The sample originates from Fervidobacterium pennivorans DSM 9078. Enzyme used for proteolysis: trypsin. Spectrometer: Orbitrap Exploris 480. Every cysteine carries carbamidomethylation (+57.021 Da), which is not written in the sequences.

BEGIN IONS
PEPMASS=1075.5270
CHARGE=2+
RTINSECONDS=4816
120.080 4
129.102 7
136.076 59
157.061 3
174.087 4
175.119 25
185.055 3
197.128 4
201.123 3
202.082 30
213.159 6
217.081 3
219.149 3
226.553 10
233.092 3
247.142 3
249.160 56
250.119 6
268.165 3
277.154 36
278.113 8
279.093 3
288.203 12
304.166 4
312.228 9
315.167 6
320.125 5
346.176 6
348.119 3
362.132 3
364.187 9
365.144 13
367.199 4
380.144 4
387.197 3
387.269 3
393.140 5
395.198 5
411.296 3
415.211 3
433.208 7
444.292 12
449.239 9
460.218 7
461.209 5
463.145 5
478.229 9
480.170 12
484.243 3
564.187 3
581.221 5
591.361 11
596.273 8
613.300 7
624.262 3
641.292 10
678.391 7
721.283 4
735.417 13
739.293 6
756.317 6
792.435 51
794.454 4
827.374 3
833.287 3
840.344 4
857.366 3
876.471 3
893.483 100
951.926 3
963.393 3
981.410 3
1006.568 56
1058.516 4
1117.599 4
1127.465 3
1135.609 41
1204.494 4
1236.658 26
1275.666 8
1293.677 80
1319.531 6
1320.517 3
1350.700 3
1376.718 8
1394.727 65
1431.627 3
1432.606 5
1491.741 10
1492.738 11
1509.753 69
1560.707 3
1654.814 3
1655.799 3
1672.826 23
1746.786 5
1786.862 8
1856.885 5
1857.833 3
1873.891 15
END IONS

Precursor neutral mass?
2149.039 Da, the result of (m/z minus 1.00728) times 2.

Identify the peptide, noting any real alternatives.
YLSNYDTGTEITGGSFGVLR (0.99)

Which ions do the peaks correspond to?
120.080 (immonium F), 136.076 (immonium Y), 174.087 (internal-SN-28), 175.119 (y1), 201.123 (internal-LS), 202.082 (internal-SN), 213.159 (internal-VL), 217.081 (internal-DT), 249.160 (a2), 250.119 (internal-NY-28), 277.154 (b2), 278.113 (internal-NY), 288.203 (y2), 304.166 (internal-FGV), 315.167 (internal-LSN), 346.176 (b3-18), 362.132 (internal-YDT-18), 364.187 (b3), 365.144 (internal-SNY), 380.144 (internal-YDT), 387.269 (y3), 393.140 (internal-NYD), 444.292 (y4), 460.218 (b4-18), 478.229 (b4), 480.170 (internal-SNYD), 591.361 (y5), 613.300 (a5), 624.262 (b5-17), 641.292 (b5), 678.391 (y6), 735.417 (y7), 739.293 (b6-17), 756.317 (b6), 792.435 (y8), 840.344 (b7-17), 857.366 (b7), 893.483 (y9), 1006.568 (y10), 1117.599 (y11-18), 1135.609 (y11), 1236.658 (y12), 1275.666 (y13-18), 1293.677 (y13), 1376.718 (y14-18), 1394.727 (y14), 1491.741 (y15-18), 1492.738 (y15-17), 1509.753 (y15), 1654.814 (y16-18), 1655.799 (y16-17), 1672.826 (y16), 1786.862 (y17), 1873.891 (y18)

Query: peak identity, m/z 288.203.
mz=288.203; ion=y2; description=the last 2 residues (LR), charge 1+

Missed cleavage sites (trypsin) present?
Missed cleavages: none.

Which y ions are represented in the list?
y1, y2, y3, y4, y5, y6, y7, y8, y9, y10, y11, y12, y13, y14, y15, y16, y17 and y18.

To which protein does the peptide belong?
Flagellar hook protein FlgE (Ferpe_0033, H9U9K2), residues 564 to 583.